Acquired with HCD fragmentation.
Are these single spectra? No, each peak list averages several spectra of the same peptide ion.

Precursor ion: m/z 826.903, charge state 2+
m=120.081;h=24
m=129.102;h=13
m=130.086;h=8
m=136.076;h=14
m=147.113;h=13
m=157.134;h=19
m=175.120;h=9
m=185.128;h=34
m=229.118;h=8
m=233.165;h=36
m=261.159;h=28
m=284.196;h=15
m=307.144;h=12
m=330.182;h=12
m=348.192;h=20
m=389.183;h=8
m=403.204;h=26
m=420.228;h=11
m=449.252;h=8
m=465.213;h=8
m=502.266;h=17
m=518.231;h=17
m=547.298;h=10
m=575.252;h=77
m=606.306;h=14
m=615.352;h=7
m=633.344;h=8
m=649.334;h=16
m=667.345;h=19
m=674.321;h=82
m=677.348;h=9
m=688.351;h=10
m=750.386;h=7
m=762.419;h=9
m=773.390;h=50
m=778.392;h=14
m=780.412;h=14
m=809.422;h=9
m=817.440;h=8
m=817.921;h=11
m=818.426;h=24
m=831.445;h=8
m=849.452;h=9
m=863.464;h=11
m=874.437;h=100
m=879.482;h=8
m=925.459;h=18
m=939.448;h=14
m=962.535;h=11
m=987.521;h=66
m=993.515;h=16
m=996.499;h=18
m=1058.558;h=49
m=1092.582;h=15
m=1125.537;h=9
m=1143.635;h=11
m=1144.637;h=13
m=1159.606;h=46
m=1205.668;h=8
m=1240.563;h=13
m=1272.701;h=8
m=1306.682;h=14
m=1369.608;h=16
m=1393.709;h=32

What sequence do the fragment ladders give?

Given a precursor m/z of 826.903 and a charge of 2+, the neutral mass equals 1651.791 Da.

y-ion series, C-terminus onward, starting at 19.018 (water plus a proton):
y1 147.113: +128.095 = K
y(n) 307.144: +160.031 = tentatively C + G, order unknown
y(n) 420.228: +113.084 = L/I
y(n) 606.306: +186.078 = W
y(n) 677.348: +71.042 = A
y(n) 778.392: +101.044 = T
y(n) 925.459: +147.067 = F
y(n) 996.499: +71.040 = A
y(n) 1125.537: +129.038 = E
y(n) 1240.563: +115.026 = D
y(n) 1369.608: +129.045 = E
From the last y ion to the intact peptide (MH+): 283.19 = an unread stretch

b ladder from the N-terminus, baseline proton = 1.007:
b2 185.128: +184.121 = tentatively A + L/I, order unknown
b3 284.196: +99.068 = V

The steps fix [gap 184.121]VEDEAFTAWL[gap 160.031]K, where a mass stands for residues that they leave open. L is written for L/I.

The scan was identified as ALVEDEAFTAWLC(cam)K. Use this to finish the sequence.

The gap of 184.121 is AL, calculated 184.121.
The gap of 160.031 is C(cam), calculated 160.031.
Calculated mass 1651.792 Da; observed 1651.791 Da.

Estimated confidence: 99%
Fragment ions: b2 at 185.128, y3-NH3 at 403.204, imm F at 120.081, a2 at 157.134, y7 at 925.459, y8 at 996.499, y11 at 1369.608, b3 at 284.196, y4 at 606.306, y6 at 778.392, y1 at 147.113, y10 at 1240.563, y1-H2O at 129.102, y2 at 307.144, y3 at 420.228, y5 at 677.348, y9 at 1125.537, y1-NH3 at 130.086